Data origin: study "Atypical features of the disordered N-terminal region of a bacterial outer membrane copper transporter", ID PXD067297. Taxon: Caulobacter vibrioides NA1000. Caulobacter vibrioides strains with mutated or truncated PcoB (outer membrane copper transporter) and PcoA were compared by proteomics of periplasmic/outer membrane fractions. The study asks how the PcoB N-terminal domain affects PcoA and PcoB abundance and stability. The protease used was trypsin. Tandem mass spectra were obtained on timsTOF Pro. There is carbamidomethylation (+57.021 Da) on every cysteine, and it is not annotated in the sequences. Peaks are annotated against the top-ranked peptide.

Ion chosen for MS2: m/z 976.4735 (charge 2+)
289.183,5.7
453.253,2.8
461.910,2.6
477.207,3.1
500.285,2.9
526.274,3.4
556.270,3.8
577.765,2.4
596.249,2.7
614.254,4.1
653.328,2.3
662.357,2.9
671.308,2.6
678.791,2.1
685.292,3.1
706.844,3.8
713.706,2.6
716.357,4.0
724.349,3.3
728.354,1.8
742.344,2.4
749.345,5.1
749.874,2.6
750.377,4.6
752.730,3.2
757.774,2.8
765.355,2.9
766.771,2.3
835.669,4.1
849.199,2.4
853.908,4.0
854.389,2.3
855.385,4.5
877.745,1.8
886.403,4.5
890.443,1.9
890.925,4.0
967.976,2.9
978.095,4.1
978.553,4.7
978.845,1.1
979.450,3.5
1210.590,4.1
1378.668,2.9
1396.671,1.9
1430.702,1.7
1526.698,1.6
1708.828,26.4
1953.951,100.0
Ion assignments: y3 289.183, b6 556.270, int. PNTWD 614.254, b7-H2O 724.349, b7 742.344, y8 854.389, y16²⁺ 890.443, parent-NH3²⁺ 967.976, y11 1210.590, y12-H2O 1378.668, y12 1396.671, y15 1708.828
Likeliest peptide: ATAPNTWDLKDSEAYAAK
P(correct): 90%
PTMs: none
Monoisotopic mass: 1950.9323 Da
Bond coverage: 6 of 17
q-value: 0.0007
Source protein: Lipoprotein (CCNA_01445, A0A0H3C6J5)
Location: 89-106
Residues whose order the peaks leave open: A1-T2, P4-T6, D8-K10, D11-Y15, A16-K18